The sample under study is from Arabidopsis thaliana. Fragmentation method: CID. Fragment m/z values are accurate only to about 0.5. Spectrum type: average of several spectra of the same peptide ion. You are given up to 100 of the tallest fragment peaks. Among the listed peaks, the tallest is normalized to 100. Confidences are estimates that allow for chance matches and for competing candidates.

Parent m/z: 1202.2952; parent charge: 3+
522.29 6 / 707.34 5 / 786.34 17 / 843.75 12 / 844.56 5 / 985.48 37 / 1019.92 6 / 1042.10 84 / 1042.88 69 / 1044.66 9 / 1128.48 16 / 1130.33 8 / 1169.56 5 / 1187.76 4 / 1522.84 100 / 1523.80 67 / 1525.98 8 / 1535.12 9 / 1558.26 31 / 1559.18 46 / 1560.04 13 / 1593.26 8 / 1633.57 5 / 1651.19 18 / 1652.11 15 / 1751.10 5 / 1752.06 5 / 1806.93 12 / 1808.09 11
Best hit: (+304.21)-TDHQPIK(+304.21)EGALGNIPIIAFC(+57.02)DTDSPMR
Certainty: 90%
Modified residues: an iTRAQ 8-plex tag on the N-terminus, an iTRAQ 8-plex tag on K7 and carbamidomethylation on C20
Molecular formula: C143[13C]14H254N42[15N]2O48S2
Theoretical neutral mass: 3603.8639 Da
Backbone bonds with an ion: 7 of 26
Protein match: Small ribosomal subunit protein uS2z (RPSaA, Q08682)
Order taken from the database: T1-Q4, P5-A10, G12-N13, P15-A18, F19-D23, S24-R27
Marked peaks: 786.34 is b4+, 843.75 is b10++, 985.48 is b13++, 1042.10 is b14++, 1128.48 is y9+, 1522.84 is y13+, 1523.80 is y13+ isotope, 1558.26 is b23++, 1806.93 is y16+, 1808.09 is y16+ isotope